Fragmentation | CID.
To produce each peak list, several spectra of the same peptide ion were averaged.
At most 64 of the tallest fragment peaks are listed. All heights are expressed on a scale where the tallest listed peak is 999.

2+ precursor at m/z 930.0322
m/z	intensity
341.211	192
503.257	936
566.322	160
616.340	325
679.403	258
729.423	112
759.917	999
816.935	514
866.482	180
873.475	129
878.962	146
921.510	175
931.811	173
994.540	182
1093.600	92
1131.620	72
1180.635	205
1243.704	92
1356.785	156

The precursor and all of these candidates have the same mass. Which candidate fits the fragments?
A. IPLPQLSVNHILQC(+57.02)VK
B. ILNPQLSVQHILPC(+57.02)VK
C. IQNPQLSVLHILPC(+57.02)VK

Candidate B.

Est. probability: 0.99
Annotation:
759.917,y13(2+)
503.257,y4
816.935,y14(2+)
616.340,y5
679.403,b6
1180.635,y10
341.211,b3
994.540,y8
866.482,y7
921.510,parent-NH3(2+)
566.322,b5
1356.785,b12
873.475,y15(2+)
729.423,y6
1093.600,y9
1243.704,b11